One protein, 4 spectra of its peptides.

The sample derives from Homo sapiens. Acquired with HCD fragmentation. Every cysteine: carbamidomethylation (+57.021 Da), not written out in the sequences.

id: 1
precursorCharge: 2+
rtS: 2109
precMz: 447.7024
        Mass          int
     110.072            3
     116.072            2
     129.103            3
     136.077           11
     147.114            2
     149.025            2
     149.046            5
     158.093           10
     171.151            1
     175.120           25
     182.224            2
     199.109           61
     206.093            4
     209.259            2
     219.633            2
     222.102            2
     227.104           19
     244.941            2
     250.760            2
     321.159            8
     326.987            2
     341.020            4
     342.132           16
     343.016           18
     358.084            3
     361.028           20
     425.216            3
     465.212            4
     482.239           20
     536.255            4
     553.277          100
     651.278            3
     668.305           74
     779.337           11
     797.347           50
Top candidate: PEDAGSYR
P(correct): 99%
Runners-up: none close
Labelled peaks:
immonium Y 136.08
y1-NH3 158.09
y1 175.12
a2 199.11
b2 227.10
y2-NH3 321.16
b3 342.13
y3 425.22
y4-NH3 465.21
y4 482.24
y5-NH3 536.26
y5 553.28
y6-NH3 651.28
y6 668.31
y7-H2O 779.34
y7 797.35

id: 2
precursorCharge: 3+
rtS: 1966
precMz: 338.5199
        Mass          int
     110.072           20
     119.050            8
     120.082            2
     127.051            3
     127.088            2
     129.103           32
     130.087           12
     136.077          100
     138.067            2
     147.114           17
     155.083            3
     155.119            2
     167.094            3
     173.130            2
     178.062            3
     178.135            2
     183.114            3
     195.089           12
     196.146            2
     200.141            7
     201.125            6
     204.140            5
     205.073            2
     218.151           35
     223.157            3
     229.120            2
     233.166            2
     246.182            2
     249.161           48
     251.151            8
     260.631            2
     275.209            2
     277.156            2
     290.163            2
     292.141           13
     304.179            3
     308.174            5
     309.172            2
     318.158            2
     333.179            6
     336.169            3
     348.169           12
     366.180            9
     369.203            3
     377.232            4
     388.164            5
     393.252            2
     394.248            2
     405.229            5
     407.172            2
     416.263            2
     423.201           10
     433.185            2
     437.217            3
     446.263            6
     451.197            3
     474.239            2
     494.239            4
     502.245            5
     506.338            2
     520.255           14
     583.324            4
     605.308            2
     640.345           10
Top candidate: YLPGHLDAK
P(correct): 99%
Runners-up: none close
Labelled peaks:
immonium H 110.07
internal PG-CO 127.09
y1-H2O 129.10
y1-NH3 130.09
immonium Y 136.08
y1 147.11
internal PG 155.08
y3 2+ 167.09
internal GH 195.09
y2-H2O 200.14
y2-NH3 201.13
y2 218.15
internal HL-CO 223.16
internal LD 229.12
a2 249.16
internal HL 251.15
b2 277.16
internal PGH 292.14
internal GHL 308.17
y3 333.18
internal HLD 366.18
y7 2+ 369.20
internal LPGH 405.23
internal GHLD 423.20
internal HLDA 437.22
y4 446.26
internal PGHLD 520.26
y5 583.32
y6 640.35

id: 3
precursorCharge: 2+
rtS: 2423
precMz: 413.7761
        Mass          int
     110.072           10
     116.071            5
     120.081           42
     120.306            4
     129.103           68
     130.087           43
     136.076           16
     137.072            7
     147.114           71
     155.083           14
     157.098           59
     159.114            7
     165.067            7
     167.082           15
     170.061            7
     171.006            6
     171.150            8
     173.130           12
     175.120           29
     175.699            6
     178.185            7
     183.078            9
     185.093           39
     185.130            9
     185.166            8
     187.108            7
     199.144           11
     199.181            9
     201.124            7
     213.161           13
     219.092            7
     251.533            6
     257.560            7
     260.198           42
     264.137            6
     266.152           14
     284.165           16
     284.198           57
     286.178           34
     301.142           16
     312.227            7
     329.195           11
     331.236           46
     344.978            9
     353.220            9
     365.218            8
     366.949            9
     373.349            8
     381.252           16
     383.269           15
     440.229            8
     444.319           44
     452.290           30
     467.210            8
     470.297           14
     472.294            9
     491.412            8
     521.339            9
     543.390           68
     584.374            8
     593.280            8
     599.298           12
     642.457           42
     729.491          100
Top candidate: PSVVLALK
P(correct): 99%
Runners-up: none close
Labelled peaks:
y1-H2O 129.10
y1-NH3 130.09
y1 147.11
a2 157.10
internal SV-CO 159.11
b2-H2O 167.08
internal VV-CO 171.15
b2 185.09
internal LA 185.13
internal VL-CO 185.17
internal SV 187.11
internal VV 199.14
internal VL 213.16
y2 260.20
b3-H2O 266.15
b3 284.17
internal VLA 284.20
internal SVV 286.18
internal VVL 312.23
y3 331.24
b4-H2O 365.22
internal VVLA 383.27
y4 444.32
y5 543.39
y6 642.46
y7 729.49

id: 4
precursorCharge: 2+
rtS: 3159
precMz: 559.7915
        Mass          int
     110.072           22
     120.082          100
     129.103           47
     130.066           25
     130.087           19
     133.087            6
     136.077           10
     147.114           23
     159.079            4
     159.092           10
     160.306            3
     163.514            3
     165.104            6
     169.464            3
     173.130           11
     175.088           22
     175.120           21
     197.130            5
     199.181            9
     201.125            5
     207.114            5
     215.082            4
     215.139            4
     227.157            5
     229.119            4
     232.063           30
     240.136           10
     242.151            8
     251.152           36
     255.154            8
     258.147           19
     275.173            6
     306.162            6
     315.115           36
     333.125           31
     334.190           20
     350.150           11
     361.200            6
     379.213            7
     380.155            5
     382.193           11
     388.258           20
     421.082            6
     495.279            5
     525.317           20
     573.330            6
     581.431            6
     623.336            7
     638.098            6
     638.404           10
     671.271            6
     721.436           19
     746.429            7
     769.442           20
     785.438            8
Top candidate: FWM[Oxidation]LHLQK
P(correct): 85%
Runners-up: FW[Oxidation]MLHLQK, 5%
Labelled peaks for the first candidate:
immonium H 110.07
immonium F 120.08
y1-H2O 129.10
y1-NH3 130.09
y1 147.11
immonium W 159.09
y2-NH3 258.15
y2 275.17
a2 306.16
internal HLQ 379.21
y3 388.26
y4 525.32
y5 638.40
y6-CH4SO 721.44
y6 785.44

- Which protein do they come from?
  Izumo sperm-egg fusion protein 1 (IZUMO1, Q8IYV9).

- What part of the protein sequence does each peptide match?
  PSVVLALK (27-34), YLPGHLDAK (40-48), FWMLHLQK (112-119), PEDAGSYR (225-232).

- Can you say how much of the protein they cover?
  9%, that is 33 of 350 residues.